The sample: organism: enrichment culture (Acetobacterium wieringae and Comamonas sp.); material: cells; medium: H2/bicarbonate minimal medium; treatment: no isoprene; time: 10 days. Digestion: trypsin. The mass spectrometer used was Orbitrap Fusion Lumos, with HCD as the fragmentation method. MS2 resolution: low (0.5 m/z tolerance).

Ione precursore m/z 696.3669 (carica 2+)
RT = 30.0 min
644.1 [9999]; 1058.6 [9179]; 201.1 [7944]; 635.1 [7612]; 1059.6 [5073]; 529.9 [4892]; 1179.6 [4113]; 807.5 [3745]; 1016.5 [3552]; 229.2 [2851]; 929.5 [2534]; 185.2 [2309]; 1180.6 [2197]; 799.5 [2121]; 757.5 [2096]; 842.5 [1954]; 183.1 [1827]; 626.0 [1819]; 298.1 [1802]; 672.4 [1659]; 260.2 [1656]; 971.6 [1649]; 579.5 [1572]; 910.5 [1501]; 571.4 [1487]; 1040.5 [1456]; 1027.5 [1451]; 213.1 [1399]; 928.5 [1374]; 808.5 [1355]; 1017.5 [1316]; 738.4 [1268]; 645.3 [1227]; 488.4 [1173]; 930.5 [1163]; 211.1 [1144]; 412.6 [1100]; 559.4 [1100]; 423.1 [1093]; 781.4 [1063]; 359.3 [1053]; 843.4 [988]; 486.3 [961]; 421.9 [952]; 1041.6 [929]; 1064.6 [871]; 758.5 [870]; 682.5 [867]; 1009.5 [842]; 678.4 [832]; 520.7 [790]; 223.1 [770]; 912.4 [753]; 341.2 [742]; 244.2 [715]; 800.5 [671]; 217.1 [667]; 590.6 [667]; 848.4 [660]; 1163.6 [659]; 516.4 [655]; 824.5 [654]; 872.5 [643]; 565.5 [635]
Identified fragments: y4 at 516.4, y7 at 757.5, y8 at 872.5, y9 at 929.5, y10 at 1016.5, y11 at 1179.6, y11 2+ at 590.6, b2 at 213.1, y9-NH3 at 912.4, a2 at 185.2, a9 at 848.4, y7 iso1 at 758.5, y9 iso1 at 930.5, y10 iso1 at 1017.5, y11 iso1 at 1180.6
Best candidate: LVYSGDIGAVNQR
P(correct): 0.99
Mods: none
Elemental formula: C60H98N18O20
Precursor error: -0.9 ppm
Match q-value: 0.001